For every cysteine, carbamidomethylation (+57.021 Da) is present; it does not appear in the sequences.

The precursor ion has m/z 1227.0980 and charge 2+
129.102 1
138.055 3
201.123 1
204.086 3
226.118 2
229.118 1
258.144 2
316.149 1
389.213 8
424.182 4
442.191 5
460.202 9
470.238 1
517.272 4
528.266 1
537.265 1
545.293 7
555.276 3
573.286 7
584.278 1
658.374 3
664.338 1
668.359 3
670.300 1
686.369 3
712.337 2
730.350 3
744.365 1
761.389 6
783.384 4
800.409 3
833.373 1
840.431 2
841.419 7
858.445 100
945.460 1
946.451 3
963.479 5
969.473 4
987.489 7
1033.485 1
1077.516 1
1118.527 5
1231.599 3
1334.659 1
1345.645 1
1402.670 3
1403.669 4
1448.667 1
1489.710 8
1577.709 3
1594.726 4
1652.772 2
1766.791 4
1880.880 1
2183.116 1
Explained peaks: y3 (389.213), y4 (517.272), y5 (664.338), y6 (761.389), y7 (858.445), y8 (987.489), y9 (1118.527), y10 (1231.599), y11 (1345.645), y12 (1402.670), y13 (1489.710), y14 (1652.772), y15 (1766.791), b3 (258.144), b5 (460.202), b6 (573.286), b7 (686.369), b8 (800.409), b9 (963.479), b13 (1334.659), b15 (1594.726), y1-H2O (129.102), y6-NH3 (744.365), y7-NH3 (841.419), y8-H2O (969.473), b5-H2O (442.191), b6-H2O (555.276), b7-H2O (668.359), b8-NH3 (783.384), b9-H2O (945.460), b9-NH3 (946.451), b10-NH3 (1033.485), b14-NH3 (1448.667), b15-NH3 (1577.709), a6 (545.293), a7 (658.374), internal DI-CO (201.123), internal DI (229.118), internal SDI (316.149), internal PPFQ (470.238), internal PPFQN (584.278), internal PPFQNQ (712.337), y12 M+1 (1403.669)
Proposed peptide: LGSSDILNYSGNLMEPPFQNQK via the M+1 peak, 90%
Modified residues: none; Elemental formula: C107H166N28O36S; Bonds covered: 16 of 21; From protein: Thioredoxin domain-containing protein 9 (TXNDC9, O14530); Residues: 179-200; Measured neutral mass: 2452.181 Da (M+1 peak); Residues whose order the peaks leave open: L1-S3, S4-D5, N20-K22

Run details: Taxonomy: Homo sapiens. Experimental condition: method: strong cation exchange fractionation; extract: strong cation exchange peptide fraction; fraction: SCX fraction 4. Protease: trypsin. Fragmented by HCD.